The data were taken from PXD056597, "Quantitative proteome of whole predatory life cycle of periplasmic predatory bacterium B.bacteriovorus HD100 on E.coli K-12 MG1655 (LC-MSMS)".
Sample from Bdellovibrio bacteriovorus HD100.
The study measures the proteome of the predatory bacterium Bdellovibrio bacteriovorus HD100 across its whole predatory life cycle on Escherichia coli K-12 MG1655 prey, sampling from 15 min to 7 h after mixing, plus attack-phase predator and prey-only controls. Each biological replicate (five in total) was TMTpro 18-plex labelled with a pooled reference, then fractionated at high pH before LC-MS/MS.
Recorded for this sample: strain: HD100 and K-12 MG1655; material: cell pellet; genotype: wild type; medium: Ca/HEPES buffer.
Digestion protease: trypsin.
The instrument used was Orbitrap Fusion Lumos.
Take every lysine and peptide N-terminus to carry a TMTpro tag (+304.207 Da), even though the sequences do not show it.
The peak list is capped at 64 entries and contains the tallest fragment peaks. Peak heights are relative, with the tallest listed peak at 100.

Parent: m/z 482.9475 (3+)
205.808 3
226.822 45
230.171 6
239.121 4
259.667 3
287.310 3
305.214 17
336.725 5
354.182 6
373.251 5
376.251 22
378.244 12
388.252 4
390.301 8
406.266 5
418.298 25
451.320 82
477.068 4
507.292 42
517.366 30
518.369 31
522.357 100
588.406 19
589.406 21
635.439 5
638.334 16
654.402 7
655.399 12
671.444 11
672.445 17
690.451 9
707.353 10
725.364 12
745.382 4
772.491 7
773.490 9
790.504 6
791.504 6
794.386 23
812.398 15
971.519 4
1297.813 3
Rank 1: AMMSSLAK
ID confidence: confident
Modified residues: only the fixed ones | Chemical formula: C50[13C]14H113N11[15N]4O17S2 | Error: -1.7 ppm | Share of listed intensity explained: 51% | Cleavages seen: 7 of 7 | Protein: Soluble lytic murein transglycosylase (Bd2711, Q6MJQ8) | Observed mass: 1445.821 Da
Peak labels: {"305.214": "whole tag", "376.251": "b1", "451.320": "y1", "507.292": "b2", "522.357": "y2", "635.439": "y3", "638.334": "b3", "707.353": "b4-H2O", "725.364": "b4", "794.386": "b5-H2O", "812.398": "b5"}